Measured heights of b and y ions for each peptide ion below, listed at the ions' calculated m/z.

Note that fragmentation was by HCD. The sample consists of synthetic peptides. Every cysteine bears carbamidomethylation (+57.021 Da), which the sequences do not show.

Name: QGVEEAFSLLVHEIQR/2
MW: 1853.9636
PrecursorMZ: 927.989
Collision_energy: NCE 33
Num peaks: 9
175.119 10 y1
186.087 1 b2
285.156 100 b3
303.178 12 y2
416.262 9 y3
614.278 1 b6
1310.674 2 b12
1552.801 1 b14
1570.822 5 y13

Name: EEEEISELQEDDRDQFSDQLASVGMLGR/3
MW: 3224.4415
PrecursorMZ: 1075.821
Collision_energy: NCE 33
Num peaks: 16
175.119 41 y1
259.092 50 b2
517.178 22 b4
533.286 16 y5
719.387 21 y7
790.424 34 y8
890.444 27 y16 2+
903.508 16 y9
947.957 28 y17 2+
1031.567 27 y10
1069.992 19 y19 2+
1134.021 36 y20 2+
1190.563 40 y21 2+
1255.085 24 y22 2+
1298.601 100 y23 2+
1380.694 24 y13

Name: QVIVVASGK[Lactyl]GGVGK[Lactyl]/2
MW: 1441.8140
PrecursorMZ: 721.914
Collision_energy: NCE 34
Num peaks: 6
228.134 7 b2
341.218 10 b3
432.245 100 y4
440.287 17 b4
539.355 4 b5
697.424 3 b7

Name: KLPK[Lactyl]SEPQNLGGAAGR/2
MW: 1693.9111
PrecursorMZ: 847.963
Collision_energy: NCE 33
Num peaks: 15
175.119 31 y1
232.140 5 y2
303.178 4 y3
488.258 17 y6
601.342 5 y7
678.847 4 y13 2+
715.385 6 y8
727.373 100 y14 2+
783.915 5 y15 2+
940.496 88 y10
1069.538 19 y11
1156.571 55 y12
1356.687 12 y13
1453.739 36 y14
1566.823 4 y15